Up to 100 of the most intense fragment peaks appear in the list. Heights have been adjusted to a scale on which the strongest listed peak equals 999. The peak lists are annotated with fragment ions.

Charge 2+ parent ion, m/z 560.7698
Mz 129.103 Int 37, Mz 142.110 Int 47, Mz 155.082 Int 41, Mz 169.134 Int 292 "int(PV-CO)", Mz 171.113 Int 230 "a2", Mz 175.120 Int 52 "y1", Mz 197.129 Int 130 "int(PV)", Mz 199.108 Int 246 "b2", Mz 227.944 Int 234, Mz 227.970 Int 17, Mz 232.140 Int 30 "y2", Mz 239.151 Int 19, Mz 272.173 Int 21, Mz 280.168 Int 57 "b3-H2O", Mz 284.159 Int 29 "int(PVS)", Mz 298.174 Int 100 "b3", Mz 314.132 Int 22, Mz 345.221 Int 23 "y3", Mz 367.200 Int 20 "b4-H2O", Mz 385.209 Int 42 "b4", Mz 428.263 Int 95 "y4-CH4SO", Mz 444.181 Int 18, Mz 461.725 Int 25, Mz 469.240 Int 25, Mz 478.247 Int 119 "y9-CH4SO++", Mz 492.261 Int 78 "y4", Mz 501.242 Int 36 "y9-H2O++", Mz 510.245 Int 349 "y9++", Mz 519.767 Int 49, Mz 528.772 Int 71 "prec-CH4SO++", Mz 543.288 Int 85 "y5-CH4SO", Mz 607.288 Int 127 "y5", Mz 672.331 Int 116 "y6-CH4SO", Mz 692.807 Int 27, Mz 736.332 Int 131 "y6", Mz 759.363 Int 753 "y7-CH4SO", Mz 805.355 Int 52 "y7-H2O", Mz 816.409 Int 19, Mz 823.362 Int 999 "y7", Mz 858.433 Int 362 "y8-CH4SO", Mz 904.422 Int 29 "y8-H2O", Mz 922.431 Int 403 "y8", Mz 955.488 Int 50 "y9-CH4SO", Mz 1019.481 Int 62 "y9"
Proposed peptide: TPVSEDM(+15.99)LGR
Certainty: 99%
Mods: oxidation on M7; Molecular formula: C45H77N13O18S; Theoretical neutral mass: 1119.5230 Da; Neutral mass: 1119.525 Da; Order taken from the database: none

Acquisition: Species in the dataset: Mus musculus and Heterocephalus glaber. Sample conditions: extract: in-gel tryptic digest. The enzyme used for digestion was trypsin. Instrument: Orbitrap Exploris 480, HCD.